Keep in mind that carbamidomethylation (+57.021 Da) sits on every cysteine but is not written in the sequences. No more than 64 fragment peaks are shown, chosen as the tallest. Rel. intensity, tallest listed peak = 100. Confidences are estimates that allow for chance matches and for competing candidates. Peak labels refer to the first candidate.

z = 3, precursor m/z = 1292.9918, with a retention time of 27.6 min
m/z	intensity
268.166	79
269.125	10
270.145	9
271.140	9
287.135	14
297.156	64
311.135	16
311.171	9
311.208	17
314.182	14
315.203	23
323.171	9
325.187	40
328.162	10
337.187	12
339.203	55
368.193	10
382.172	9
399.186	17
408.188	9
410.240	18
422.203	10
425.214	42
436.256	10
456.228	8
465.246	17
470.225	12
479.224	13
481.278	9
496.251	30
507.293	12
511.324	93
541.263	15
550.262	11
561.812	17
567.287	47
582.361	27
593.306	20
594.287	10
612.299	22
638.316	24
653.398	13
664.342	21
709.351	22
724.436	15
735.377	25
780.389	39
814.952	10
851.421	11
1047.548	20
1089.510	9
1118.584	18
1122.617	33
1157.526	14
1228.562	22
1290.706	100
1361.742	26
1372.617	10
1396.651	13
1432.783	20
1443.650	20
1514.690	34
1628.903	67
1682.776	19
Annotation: 315.203 y3 +APK | 511.324 y5 +PV | 582.361 y6 +A | 653.398 y7 +A | 724.436 y8 +A | 1122.617 y12 | 561.812 y12++ | 1290.706 y14 +PA | 1361.742 y15 +A | 1432.783 y16 +A | 1628.903 y18 +PV | 814.952 y18++ | 287.135 b3 +NTA | 1372.617 b12 | 1443.650 b13 +A | 1514.690 b14 +A | 1682.776 b16 +PA | 1089.510 b21++ | 269.125 b3-H2O | 465.246 b5-H2O | 593.306 b6-H2O | 594.287 b6-NH3 | 268.166 int(APV) | 270.145 int(TAP) | 271.140 int(QAA) | 297.156 int(PAQ) | 311.171 int(AAPA) | 325.187 int(PVQ) | 328.162 int(AQQ) | 337.187 int(APAP) | 339.203 int(AAPV) | 368.193 int(APAQ) | 399.186 int(PTAE) | 425.214 int(PAQQ) | 436.256 int(PVAAP) | 456.228 int(PVQM) | 470.225 int(PTAEA) | 496.251 int(PAQQA) | 507.293 int(PVAAPA) | 541.263 int(PTAEAA) | 567.287 int(PAQQAA)
Peptide call: NTAPVQMAQMHYAAPAPAQQAAPVAAPAPTAEAAAPVAPK 90%
PTMs: none
Formula: C171H270N48O51S2
Calculated monoisotopic mass: 3875.9451 Da
Cleavages seen: 16 of 39
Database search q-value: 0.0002
Observed mass: 3875.954 Da
Order not fixed by the main ion series: N1-A3, P4-Y12, P15-A16, P17-A21, P23-V24, P27-A28, P29-E32, P36-V37, A38-K40

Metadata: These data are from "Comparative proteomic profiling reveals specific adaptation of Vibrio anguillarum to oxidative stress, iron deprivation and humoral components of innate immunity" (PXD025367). Organism: Vibrio anguillarum. enzyme=trypsin. Instrument: Q Exactive; fragmentation: HCD.